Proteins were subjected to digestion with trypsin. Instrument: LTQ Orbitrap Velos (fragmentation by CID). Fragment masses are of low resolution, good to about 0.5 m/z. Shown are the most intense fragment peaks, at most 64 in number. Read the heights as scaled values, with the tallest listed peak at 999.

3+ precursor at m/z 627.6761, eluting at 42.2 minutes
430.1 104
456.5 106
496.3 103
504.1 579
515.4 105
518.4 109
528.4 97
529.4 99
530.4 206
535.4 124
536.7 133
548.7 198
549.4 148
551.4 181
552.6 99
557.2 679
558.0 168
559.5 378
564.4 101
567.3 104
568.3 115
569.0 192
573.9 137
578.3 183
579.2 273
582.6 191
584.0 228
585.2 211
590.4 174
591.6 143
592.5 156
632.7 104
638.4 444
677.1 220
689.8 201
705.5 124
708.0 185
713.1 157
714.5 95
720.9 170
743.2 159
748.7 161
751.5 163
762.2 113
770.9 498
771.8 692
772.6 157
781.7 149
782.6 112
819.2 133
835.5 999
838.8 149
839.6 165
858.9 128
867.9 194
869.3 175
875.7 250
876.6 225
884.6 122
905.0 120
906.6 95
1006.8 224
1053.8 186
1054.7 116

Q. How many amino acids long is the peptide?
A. Length: 17 residues.

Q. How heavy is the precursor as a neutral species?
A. Result 1880.006 Da; calc: (m/z − 1.00728) × 3.

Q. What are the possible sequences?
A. LVKGAYNEPASIAYKEK (confidence 99%)

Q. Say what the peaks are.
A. 567.3 y4, 638.4 y5, 751.5 y6, 838.8 y7, 1006.8 y9, 504.1 y9^2+, 770.9 y14^2+, 884.6 y16^2+, 875.7 b8, 559.5 y10-H2O^2+, 557.2 y15^3+ or b11-H2O^2+